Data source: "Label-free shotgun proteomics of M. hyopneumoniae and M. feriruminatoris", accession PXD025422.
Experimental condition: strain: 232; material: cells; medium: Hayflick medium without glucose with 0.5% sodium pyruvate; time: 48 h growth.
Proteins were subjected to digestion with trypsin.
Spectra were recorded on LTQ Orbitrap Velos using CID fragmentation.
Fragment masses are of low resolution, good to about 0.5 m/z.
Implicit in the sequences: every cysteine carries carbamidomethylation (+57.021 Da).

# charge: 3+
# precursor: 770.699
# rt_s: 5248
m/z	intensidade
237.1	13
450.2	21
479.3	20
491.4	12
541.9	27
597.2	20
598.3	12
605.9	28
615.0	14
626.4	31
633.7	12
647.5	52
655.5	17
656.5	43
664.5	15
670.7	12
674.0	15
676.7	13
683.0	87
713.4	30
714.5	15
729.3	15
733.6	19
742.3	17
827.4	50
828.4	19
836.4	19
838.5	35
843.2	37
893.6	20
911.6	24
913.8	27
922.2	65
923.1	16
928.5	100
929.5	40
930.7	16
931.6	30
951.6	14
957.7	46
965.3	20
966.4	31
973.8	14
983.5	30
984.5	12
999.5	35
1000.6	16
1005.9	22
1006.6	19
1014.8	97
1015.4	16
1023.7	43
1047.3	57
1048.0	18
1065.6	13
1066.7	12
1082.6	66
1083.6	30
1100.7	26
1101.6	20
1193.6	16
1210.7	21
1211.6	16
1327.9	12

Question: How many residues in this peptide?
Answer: 22 residues long.

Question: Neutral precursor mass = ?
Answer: Result 2309.075 Da; calc: (m/z − 1.00728) × 3.

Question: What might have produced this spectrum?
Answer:
#1 TYNAGGSNAFVQTATNSFNFAK (99%)

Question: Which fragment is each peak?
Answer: a2 at 237.1, b4 at 450.2, y4 at 479.3, b11++ at 541.9, b12++ or y11-H2O++ at 605.9, y11++ at 615.0, y5 at 626.4, b13-H2O++ at 647.5, b13++ at 656.5, y12++ at 664.5, b14-H2O++ at 683.0, y6 at 713.4, y6 iso1 at 714.5, b15-H2O++ at 733.6, b15++ at 742.3, y7 at 827.4, y7 iso1 at 828.4, b9 at 836.4, b17++ at 843.2, y17-H2O++ at 893.6, y8 at 928.5, y8 iso1 at 929.5, y19++ or b10-NH3 at 966.4, b10 at 983.5, b10 iso1 at 984.5, y9 at 999.5, y9 iso1 at 1000.6, y20++ at 1023.7, b20++ at 1047.3, b21++ or b11 at 1082.6, y10 at 1100.7, y10 iso1 at 1101.6, b12 or y11-H2O at 1210.7